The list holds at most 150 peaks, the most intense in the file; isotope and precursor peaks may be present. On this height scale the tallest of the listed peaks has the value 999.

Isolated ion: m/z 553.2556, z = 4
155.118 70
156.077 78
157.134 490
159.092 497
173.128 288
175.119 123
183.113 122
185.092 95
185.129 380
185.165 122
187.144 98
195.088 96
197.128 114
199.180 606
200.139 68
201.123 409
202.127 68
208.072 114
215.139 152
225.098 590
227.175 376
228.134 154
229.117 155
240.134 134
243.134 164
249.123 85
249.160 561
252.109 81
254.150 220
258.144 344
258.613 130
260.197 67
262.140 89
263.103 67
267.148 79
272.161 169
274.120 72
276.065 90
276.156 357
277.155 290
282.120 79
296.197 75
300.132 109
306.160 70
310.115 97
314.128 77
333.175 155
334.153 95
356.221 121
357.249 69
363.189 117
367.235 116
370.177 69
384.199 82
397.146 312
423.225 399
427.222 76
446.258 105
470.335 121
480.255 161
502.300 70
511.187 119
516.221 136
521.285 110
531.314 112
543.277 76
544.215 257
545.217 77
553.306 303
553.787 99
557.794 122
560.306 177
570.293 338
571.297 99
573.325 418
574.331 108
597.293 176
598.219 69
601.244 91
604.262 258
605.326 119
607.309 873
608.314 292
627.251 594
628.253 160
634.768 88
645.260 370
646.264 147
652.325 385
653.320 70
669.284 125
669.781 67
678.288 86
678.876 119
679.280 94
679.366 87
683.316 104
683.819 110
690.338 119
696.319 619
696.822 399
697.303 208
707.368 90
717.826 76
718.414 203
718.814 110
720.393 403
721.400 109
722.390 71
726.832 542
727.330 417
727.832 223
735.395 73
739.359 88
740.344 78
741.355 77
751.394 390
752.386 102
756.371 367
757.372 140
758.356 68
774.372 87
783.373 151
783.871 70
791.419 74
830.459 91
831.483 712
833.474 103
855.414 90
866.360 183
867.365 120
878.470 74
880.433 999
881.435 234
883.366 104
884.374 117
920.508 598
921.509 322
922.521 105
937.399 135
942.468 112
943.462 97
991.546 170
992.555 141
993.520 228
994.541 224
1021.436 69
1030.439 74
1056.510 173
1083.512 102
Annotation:
159.092,imm(W)
225.098,b2
258.144,y2-H2O
276.156,y2
282.120,b3
310.115,int(HGD)
314.128,b6-H2O^2
370.177,y5-NH3^2
397.146,b4
423.225,y3
516.221,a5
544.215,b5
545.217,b5+i
570.293,y4
571.297,y4+i
597.293,y9^2
627.251,b6-H2O
628.253,b6-H2O+i
634.768,b12^2
645.260,b6
646.264,b6+i
669.284,b13-H2O^2
669.781,b13-H2O^2+i
678.288,b13^2
683.316,y11^2
683.819,y11^2+i
717.826,y12-H2O^2
718.814,b14-H2O^2
726.832,y12^2
727.330,y12^2+i
727.832,y12^2+2i
740.344,b7-H2O
756.371,y5
757.372,y5+i
774.372,y13-H2O^2
783.373,y13^2
783.871,y13^2+i
942.468,y7
1056.510,y8
Rank 1: SHGDFTLSGDHNSVWFFEK, probability 99%
Calculated mass: 2208.9865 Da
Explained intensity: 29%
Backbone bonds with an ion: 15 of 18
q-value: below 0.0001
Protein match: Uncharacterized protein (NEMVEDRAFT_v1g199401, A7RMR4)
Protein positions: 69-87
Stretches of unproven order: S1-H2, G9-D10, E18-K19

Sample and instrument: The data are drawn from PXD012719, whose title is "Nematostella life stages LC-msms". The biological source of the sample is Nematostella vectensis. Digestion of the proteins employed trypsin. Spectra from Q Exactive, fragmentation method HCD.